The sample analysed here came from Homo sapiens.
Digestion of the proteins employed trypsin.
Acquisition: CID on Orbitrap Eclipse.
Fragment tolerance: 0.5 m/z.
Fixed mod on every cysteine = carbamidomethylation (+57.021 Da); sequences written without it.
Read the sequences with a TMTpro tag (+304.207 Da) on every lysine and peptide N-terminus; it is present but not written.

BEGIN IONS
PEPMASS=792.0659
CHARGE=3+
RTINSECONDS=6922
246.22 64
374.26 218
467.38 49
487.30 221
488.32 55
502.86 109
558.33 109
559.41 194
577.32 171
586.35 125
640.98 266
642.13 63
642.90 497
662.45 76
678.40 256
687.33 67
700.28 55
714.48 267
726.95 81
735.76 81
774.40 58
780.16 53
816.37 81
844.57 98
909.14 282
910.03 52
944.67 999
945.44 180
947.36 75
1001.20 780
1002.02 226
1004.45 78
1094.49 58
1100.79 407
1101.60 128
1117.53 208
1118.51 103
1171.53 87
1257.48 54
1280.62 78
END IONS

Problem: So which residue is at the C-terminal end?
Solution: R, that is, arginine.

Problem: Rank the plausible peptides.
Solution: QQWDAAIYFMEEALQAR, confident, 99%

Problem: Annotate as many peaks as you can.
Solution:
246.22,y2
374.26,y3
467.38,b5^2
487.30,y4
488.32,y4 isotope
502.86,b6^2
558.33,y5
559.41,b7^2
640.98,b8^2
687.33,y6
714.48,b9^2
780.16,b10^2
816.37,y7
844.57,b11^2
909.14,b12^2
944.67,b13^2
947.36,y8
1001.20,b14^2
1004.45,b6
1094.49,y9
1100.79,b16^2
1117.53,b7
1118.51,b7 isotope
1257.48,y10
1280.62,b8

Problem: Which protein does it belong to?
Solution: Dynamin-like GTPase OPA1, mitochondrial (OPA1, O60313), residues 739 to 755.

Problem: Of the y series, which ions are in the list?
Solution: y2, y3, y4, y5, y6, y7, y8, y9 and y10.

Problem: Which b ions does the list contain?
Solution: b5, b6, b7, b8, b9, b10, b11, b12, b13, b14 and b16.